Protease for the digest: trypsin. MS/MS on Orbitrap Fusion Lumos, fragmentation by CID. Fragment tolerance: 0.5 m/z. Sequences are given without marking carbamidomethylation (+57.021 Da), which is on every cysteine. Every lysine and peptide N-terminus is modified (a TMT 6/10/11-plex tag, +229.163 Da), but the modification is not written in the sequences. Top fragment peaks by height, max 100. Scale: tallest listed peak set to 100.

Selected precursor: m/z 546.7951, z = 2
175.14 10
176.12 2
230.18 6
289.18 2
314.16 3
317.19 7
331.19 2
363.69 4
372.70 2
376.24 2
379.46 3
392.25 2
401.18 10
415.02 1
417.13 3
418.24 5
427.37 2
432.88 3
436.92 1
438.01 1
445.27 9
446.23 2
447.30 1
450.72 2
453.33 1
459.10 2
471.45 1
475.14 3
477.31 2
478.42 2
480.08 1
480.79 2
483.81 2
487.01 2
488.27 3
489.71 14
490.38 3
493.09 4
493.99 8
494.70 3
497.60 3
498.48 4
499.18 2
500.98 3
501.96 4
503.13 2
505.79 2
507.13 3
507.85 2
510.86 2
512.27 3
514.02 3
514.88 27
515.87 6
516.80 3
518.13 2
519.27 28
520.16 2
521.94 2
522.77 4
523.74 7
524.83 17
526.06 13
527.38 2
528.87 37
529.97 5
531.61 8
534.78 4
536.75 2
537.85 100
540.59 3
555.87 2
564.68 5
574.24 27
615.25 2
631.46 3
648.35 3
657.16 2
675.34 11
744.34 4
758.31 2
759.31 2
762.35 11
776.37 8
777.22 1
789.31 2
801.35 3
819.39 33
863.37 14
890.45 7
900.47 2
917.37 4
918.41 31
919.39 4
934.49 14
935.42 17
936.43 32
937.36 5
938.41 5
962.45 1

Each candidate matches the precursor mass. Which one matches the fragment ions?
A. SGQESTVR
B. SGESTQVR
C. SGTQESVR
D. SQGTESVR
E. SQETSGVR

Choice E, SQETSGVR. b and y ions matched in the spectrum: 7 for A, 6 for B, 7 for C, 9 for D and 13 for E.

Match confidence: 0.99
Peak assignments: 537.85 (parent-H2O++), 819.39 (b6), 918.41 (b7), 519.27 (y5), 574.24 (b3), 675.34 (b4), 762.35 (b5), 175.14 (y1), 401.18 (y4-NH3), 445.27 (b2), 776.37 (y7), 317.19 (b1), 890.45 (a7), 418.24 (y4), 744.34 (b5-H2O), 919.39 (b7 isotope), 648.35 (y6), 314.16 (y3-NH3), 801.35 (b6-H2O), 331.19 (y3), 900.47 (b7-H2O), 289.18 (a1), 446.23 (b2 isotope), 520.16 (y5 isotope), 777.22 (y7 isotope)